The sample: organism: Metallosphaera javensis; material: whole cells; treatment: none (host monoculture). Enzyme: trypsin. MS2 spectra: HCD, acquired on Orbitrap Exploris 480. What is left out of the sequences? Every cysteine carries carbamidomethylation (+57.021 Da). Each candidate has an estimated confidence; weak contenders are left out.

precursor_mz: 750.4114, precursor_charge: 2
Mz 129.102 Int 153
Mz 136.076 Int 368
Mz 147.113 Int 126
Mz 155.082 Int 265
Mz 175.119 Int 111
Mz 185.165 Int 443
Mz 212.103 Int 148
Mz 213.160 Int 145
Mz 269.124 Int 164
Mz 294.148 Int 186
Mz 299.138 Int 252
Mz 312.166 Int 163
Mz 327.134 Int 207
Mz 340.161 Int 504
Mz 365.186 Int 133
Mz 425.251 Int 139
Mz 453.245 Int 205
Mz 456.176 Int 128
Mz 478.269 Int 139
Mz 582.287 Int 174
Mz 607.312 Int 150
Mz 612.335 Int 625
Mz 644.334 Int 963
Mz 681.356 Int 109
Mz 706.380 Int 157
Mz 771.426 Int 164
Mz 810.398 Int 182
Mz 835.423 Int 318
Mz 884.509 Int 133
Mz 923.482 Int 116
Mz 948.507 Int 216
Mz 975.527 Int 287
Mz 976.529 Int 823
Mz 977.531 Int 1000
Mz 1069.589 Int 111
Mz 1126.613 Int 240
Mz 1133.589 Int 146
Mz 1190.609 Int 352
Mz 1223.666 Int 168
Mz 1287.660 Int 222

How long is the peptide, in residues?
Residues: 15.

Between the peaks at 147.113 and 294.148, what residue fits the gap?
For a gap of 147.035, the match is methionine (M) with oxidation, with residue mass 147.035.

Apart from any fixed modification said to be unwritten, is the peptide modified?
Yes - oxidation on M14.

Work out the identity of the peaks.
147.113	y1
294.148	y2
365.186	y3
478.269	y4
607.312	y5
706.380	y6
835.423	y7
948.507	y8
1133.589	y11
1190.609	y12
1287.660	y13
644.334	y13++
213.160	b2
129.102	y1-H2O
771.426	y7-CH4SO
884.509	y8-CH4SO
1069.589	y11-CH4SO
1126.613	y12-CH4SO
1223.666	y13-CH4SO
612.335	y13-CH4SO++
185.165	a2
212.103	int(PGG)
269.124	int(PGGG)
340.161	int(PGGGA)
453.245	int(PGGGAI)

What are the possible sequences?
- IVPGGGAIEVELAM(ox)K (confidence 0.99)